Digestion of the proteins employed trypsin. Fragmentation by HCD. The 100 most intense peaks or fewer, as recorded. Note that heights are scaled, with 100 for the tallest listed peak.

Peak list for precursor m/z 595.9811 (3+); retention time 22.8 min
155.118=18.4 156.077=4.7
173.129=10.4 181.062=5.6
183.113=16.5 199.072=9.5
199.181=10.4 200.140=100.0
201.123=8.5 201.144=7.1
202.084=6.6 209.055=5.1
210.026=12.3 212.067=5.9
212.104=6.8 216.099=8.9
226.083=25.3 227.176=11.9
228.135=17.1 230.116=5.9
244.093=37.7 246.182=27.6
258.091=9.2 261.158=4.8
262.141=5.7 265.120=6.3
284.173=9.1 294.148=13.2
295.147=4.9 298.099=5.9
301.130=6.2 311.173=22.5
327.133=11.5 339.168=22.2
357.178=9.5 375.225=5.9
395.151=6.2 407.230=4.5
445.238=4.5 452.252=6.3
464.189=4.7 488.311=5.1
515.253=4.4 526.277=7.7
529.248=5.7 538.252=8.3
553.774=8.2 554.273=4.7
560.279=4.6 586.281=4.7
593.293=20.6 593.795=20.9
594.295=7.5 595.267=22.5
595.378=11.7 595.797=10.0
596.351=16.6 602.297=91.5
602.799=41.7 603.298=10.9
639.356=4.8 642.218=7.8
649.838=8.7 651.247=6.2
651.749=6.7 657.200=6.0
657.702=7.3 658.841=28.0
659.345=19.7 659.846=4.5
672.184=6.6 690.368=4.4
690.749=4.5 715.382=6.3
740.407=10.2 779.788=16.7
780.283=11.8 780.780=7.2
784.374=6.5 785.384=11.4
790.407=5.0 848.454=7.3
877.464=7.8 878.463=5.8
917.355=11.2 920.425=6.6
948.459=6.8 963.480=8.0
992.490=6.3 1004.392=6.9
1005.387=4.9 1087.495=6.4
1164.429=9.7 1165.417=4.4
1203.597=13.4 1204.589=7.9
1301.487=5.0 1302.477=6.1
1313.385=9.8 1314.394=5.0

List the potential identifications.
* ENILLPNDHTINQHK (confidence 99%)

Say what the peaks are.
- 284.173: y2+
- 526.277: y4+
- 639.356: y5+
- 740.407: y6+
- 877.464: y7+
- 992.490: y8+
- 553.774: y9++
- 1203.597: y10+
- 602.297: y10++
- 658.841: y11++
- 715.382: y12++
- 244.093: b2+
- 357.178: b3+
- 593.293: y10-H2O++
- 649.838: y11-H2O++
- 226.083: b2-H2O+
- 339.168: b3-H2O+
- 452.252: b4-H2O+
- 515.253: b9-NH3++
- 216.099: a2+
- 327.133: internal PND
- 464.189: internal PNDH
- 554.273: y9++ isotope
- 593.795: y10-H2O++ isotope
- 594.295: y10-H2O++ 2nd isotope
- 602.799: y10++ isotope
- 603.298: y10++ 2nd isotope
- 659.345: y11++ isotope
- 659.846: y11++ 2nd isotope
- 878.463: y7+ isotope

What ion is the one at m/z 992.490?
At m/z 992.490 the ion is y8+, which denotes the last 8 residues (DHTINQHK), charge 1+.